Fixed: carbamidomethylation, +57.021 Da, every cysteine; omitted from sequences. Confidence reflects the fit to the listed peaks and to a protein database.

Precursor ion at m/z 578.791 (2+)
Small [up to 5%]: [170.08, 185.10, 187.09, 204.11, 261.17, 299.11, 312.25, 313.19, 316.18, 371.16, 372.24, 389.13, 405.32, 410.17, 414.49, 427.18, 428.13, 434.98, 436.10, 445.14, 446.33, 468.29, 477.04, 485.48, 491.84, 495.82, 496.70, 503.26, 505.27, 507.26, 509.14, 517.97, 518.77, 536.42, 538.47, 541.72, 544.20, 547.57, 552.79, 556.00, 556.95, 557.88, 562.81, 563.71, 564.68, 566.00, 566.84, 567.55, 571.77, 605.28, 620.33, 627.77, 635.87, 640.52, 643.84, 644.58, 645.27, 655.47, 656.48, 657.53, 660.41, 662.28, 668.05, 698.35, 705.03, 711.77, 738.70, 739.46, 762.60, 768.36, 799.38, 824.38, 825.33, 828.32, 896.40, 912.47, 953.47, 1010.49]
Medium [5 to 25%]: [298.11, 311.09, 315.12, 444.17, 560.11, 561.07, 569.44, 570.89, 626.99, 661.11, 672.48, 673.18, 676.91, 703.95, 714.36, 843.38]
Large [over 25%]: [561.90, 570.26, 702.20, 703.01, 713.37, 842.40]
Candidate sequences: {"WQEPNLQNK": "99%"}
Chemical formula: C51H77N15O16
Calculated monoisotopic mass: 1155.5673 Da
Share of listed intensity explained: 25%
Backbone bonds with an ion: 4 of 8
Source protein: Large ribosomal subunit protein bL28c (CHLRE_06g265800v5, A8HWS8)
Residues: 60-68
Stretches of unproven order: W1-Q2, P4-L6, N8-K9
Ions assigned: y2 at 261.17, b2-NH3 at 298.11, b2 at 315.12, y3 at 389.13, b3-NH3 at 427.18, b3-NH3 13C at 428.13, b3 at 444.17, b3 13C at 445.14, precursor-H2O 2+ at 569.44, y6 at 713.37, y6 13C at 714.36, y7-H2O at 824.38, y7 at 842.40, y7 13C at 843.38, b7 at 896.40, y8-NH3 at 953.47

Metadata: Organism: Chlamydomonas reinhardtii. Sample conditions: run type: fraction series; strain: UTEX 2337 (cell wall-less); material: whole cells; extract: nuclear extract (CelLytic PN kit); method: size exclusion fractionation (BioSep-SEC-s4000), Orbitrap Fusion; fraction: 14. The digestion used trypsin. Low-resolution MS/MS; allow 0.5 m/z on fragment masses.